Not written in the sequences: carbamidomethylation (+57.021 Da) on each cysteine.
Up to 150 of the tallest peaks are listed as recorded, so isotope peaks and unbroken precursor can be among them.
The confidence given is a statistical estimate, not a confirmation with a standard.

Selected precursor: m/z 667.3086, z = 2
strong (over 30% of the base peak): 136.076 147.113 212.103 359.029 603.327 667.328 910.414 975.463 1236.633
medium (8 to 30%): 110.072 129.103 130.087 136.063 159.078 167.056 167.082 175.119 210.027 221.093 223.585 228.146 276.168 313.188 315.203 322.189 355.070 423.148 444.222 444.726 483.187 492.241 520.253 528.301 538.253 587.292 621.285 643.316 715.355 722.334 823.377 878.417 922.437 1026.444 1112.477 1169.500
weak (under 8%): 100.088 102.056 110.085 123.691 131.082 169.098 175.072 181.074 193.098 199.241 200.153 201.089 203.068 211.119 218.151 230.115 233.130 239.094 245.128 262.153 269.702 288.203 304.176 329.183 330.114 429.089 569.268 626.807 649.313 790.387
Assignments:
175.119	y1 +R
262.153	y2 +S
587.292	y5 +TSH
715.355	y6 +Q
878.417	y7 +Y
975.463	y8 +P
159.078	b2 +AS
230.115	b3 +A
245.128	y2-NH3
212.103	b3-H2O
131.082	a2
102.056	immonium E
110.072	immonium H
136.076	immonium Y
Peptide call: ASAEPYQTSHSR 99%
Modified residues: none | Calculated mass: 1332.6058 Da | Matched intensity: 27% | Backbone bonds with an ion: 8 of 11 | From protein: Uncharacterized TLC domain-containing protein YPR114W (YPR114W, Q06107) | Location: 126-137 | Observed mass: 1332.603 Da

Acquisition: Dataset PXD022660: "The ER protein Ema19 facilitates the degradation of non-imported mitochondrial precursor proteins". Species listed for the study: Chlamydomonas reinhardtii and Saccharomyces cerevisiae. Experimental condition: material: cell lysate; medium: full medium with 2% glucose; extract: GFP-Trap co-immunoprecipitation, on-bead tryptic digest. Proteolytic enzyme: trypsin. The mass spectrometer used for acquisition was Q Exactive HF. The software merged each recognised isotope cluster into one peak at charge 1.